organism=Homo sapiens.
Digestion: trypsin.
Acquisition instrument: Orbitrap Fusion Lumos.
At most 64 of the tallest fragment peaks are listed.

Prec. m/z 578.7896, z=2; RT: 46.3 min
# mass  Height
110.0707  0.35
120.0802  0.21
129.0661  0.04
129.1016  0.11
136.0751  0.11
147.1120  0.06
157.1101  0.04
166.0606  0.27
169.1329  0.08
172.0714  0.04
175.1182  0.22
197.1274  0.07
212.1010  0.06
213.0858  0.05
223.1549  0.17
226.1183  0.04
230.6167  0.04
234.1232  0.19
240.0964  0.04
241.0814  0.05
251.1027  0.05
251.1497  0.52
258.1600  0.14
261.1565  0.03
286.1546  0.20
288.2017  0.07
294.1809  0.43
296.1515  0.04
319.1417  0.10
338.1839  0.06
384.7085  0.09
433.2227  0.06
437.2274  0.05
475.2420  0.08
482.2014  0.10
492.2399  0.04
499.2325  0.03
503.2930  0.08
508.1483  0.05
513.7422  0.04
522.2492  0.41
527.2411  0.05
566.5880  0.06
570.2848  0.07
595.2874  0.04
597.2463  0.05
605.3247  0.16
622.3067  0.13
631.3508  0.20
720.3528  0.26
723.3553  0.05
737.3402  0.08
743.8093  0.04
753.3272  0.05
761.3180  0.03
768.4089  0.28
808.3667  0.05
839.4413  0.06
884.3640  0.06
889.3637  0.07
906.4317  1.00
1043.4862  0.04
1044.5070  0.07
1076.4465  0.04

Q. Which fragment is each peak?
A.
- 110.0707: Imm-H
- 175.1182: y1
- 223.1549: a2
- 251.1497: b2
- 286.1546: y2-H2O
- 437.2274: b3
- 492.2399: y4
- 513.7422: y8-NH3^2+
- 522.2492: y8^2+
- 570.2848: precursor-NH3^2+
- 605.3247: y5
- 720.3528: y6
- 906.4317: y7
- 1043.4862: y8

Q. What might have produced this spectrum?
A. {"IHWDLSTER": 0.99}

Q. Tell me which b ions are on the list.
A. b2 and b3.